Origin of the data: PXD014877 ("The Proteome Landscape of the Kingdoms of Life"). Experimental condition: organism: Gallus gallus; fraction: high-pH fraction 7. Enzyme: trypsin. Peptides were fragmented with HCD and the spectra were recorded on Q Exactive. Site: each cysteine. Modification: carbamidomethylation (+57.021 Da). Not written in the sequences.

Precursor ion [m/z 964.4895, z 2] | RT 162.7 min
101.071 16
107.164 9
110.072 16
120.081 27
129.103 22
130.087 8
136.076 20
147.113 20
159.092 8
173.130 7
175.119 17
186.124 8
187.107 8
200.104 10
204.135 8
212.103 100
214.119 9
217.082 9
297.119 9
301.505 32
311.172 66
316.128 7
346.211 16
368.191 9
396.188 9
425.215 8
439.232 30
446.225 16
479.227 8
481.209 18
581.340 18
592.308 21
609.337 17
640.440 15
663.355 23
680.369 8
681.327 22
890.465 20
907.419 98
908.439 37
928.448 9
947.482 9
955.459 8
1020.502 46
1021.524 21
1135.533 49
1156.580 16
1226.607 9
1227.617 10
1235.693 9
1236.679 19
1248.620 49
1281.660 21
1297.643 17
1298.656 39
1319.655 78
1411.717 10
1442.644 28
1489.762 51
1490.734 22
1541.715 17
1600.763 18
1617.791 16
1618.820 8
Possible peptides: {"PNVQGLALDLPESLCSSK": 0.99}
Mods: only the fixed ones | Formula: C82H138N22O29S | Theoretical neutral mass: 1926.9721 Da | Intensity explained: 58% | Bonds covered: 11 of 17 | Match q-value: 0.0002 | Protein: Monofunctional C1-tetrahydrofolate synthase, mitochondrial (MTHFD1L, A0A8V0XSP4) | Location: 115-132 | Taxon: Gallus gallus | Stretches of unproven order: P1-N2, G5-L6, P11-E12, S13-L14, C15-S17
Interpreted peaks: 147.113 = y1 +K | 481.209 = y4 +CSS | 681.327 = y6 +SL | 907.419 = y8 +PE | 1020.502 = y9 +L | 1135.533 = y10 +D | 1248.620 = y11 +L | 1319.655 = y12 +A | 1489.762 = y14 +GL | 212.103 = b2 +PN | 311.172 = b3 +V | 439.232 = b4 +Q | 609.337 = b6 +GL | 680.369 = b7 +A | 129.103 = y1-H2O | 130.087 = y1-NH3 | 479.227 = b5-NH3 | 592.308 = b6-NH3 | 663.355 = b7-NH3 | 890.465 = b9-H2O | 581.340 = a6 | 186.124 = internal-NV-CO | 214.119 = internal-NV | 217.082 = internal-ES | 101.071 = imm. Q